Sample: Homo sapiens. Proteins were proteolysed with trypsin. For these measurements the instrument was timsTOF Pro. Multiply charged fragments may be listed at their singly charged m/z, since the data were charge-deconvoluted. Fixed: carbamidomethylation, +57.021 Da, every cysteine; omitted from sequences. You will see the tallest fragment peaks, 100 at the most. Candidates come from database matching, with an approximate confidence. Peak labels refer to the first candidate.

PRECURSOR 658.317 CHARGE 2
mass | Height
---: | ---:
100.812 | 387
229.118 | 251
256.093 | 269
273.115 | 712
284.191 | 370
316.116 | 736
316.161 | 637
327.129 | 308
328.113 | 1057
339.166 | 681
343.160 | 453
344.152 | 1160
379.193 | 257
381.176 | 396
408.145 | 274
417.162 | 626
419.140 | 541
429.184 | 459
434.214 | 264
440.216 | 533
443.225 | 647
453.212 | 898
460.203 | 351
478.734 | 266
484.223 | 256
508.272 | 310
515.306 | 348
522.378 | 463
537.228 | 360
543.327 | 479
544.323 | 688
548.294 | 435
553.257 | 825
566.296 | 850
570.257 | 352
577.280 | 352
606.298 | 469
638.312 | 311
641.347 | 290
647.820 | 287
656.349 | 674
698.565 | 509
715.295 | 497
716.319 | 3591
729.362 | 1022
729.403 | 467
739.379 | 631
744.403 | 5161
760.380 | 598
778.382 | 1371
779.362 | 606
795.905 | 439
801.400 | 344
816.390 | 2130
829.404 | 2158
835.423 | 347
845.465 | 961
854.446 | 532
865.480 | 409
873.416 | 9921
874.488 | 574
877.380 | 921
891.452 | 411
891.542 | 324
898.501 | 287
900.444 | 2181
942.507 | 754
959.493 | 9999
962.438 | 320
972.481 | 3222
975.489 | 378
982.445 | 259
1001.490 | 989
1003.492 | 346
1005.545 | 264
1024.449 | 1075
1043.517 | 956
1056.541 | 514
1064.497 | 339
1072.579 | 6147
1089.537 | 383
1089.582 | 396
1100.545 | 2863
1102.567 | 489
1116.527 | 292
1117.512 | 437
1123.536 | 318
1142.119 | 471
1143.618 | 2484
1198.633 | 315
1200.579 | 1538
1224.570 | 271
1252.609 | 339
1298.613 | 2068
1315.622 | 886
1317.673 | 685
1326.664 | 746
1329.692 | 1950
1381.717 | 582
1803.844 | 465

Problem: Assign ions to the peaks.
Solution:
mz,ion
453.21,y3
566.30,y4
729.36,y5
816.39,y6
873.42,y7
972.48,y8
1043.52,y9
1100.55,y10
273.12,b3
344.15,b4
443.23,b5
256.09,b3-17
327.13,b4-17
570.26,b7-17
316.16,a4
1315.62,parent
440.22,internal-YIY

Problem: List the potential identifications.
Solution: NTGAVGSYIYDR, 0.99

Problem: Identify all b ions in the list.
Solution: b3, b4 and b5.

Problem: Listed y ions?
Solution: y3, y4, y5, y6, y7, y8, y9 and y10.

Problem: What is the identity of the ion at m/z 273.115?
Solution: m/z 273.115 is labelled b3, which refers to the first 3 residues (NTG), charge 1+.